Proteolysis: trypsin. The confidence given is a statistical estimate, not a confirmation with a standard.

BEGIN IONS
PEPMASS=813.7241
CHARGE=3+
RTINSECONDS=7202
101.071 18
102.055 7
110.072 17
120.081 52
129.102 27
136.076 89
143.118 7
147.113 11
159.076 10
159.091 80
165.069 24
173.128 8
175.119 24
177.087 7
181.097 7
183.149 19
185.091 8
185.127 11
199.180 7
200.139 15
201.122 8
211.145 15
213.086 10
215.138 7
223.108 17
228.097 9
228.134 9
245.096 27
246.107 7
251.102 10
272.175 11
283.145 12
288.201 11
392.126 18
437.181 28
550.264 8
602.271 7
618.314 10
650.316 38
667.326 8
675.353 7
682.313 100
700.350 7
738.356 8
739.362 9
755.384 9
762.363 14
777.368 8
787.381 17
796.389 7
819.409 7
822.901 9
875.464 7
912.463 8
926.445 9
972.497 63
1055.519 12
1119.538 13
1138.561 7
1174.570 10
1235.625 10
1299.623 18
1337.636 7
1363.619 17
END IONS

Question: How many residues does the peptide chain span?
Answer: It contains 21 residues.

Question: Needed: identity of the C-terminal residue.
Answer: Arginine, symbol R.

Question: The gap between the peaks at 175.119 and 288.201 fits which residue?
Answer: The residue matching the gap of 113.082 is leucine or isoleucine (L/I), residue mass 113.084.

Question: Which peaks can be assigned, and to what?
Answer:
102.055	E immonium
136.076	Y immonium
159.076	internal SA
159.091	W immonium
173.128	internal LS-28
175.119	y1
183.149	internal PL-28
201.122	internal LS
211.145	internal PL
223.108	a2
228.097	internal SSA-18
245.096	internal PM[+15.9949]
246.107	internal SSA
251.102	b2
288.201	y2
437.181	b3
550.264	b4
650.316	y11-64^2
682.313	y11^2
755.384	y13-64^2
762.363	y6
787.381	y13^2
822.901	y14^2
972.497	y8
1119.538	y9
1299.623	y11-64
1363.619	y11

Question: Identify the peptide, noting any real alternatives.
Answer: SYWLSSAAPLPM[+15.9949]M[+15.9949]PLSEEEIR
Est. probability: 0.99

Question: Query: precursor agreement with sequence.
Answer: Against the calculated m/z of 813.7239, the error is +0.3 ppm.